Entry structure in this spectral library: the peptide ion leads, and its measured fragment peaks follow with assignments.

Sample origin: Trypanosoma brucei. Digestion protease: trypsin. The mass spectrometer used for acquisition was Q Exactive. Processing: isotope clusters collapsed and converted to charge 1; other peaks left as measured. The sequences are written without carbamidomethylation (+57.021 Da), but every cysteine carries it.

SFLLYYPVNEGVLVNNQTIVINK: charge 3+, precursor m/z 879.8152
101.072 (6) = Q immonium
102.055 (6) = E immonium
120.081 (31) = F immonium
129.103 (30) = y1-H2O
130.087 (7) = y1-NH3
136.076 (34) = Y immonium
147.113 (18) = y1
159.092 (7)
169.134 (15) = int PV-CO
173.128 (6)
175.120 (15)
180.103 (10)
185.165 (11)
197.129 (15) = int PV
199.181 (11) = int LL-CO
201.123 (10)
203.103 (12)
207.113 (52) = a2
215.140 (7) = int TI
216.099 (6) = int NE-CO
226.118 (9)
227.176 (13) = int LL
228.134 (9) = int IN
235.108 (84) = b2
242.150 (8)
244.094 (11) = int NE
244.129 (8) = y2-NH3
249.160 (7) = int LY-CO
261.126 (8) = int YP
261.156 (65) = y2
277.154 (9) = int LY
288.205 (8)
300.156 (31)
301.115 (9) = int NEG
303.171 (10)
311.172 (14) = int PVN
327.133 (6) = int YY
330.181 (13) = b3-H2O
348.193 (100) = b3
374.241 (45) = y3
380.160 (8)
385.136 (7)
390.167 (6)
400.184 (7) = int VNEG
433.281 (5) = a4
440.219 (24) = int LYY
443.266 (12) = b4-H2O
461.278 (25) = b4
466.234 (13)
473.310 (46) = y4
497.236 (12) = int PVNEG
511.257 (15)
539.276 (8)
553.278 (7)
557.294 (9)
568.309 (13)
579.279 (6)
586.397 (10) = y5
596.302 (20) = int PVNEGV
606.331 (14) = b5-H2O
624.340 (18) = b5
653.334 (7)
656.364 (7)
660.304 (8)
669.429 (6) = y6-H2O
687.445 (14) = y6
692.360 (8)
709.388 (8)
718.409 (9)
759.372 (8)
760.908 (6)
769.393 (6) = b6-H2O
787.403 (9) = b6
808.447 (5)
823.380 (6)
846.473 (11)
847.463 (7)
881.971 (8)
882.486 (8)
912.458 (10)
929.544 (16) = y8
938.512 (6)
995.536 (5)
1007.527 (5)
1025.544 (18)
1043.589 (49) = y9
1069.057 (12)
1069.579 (11)
1096.578 (10)
1105.570 (34)
1142.665 (18) = y10
1143.652 (13)
1202.640 (6)
1203.700 (10)
1204.684 (11)
1255.749 (23) = y11
1308.735 (7)
1409.696 (10)
1411.806 (8)
1649.865 (16)
Chance of being right: 0.99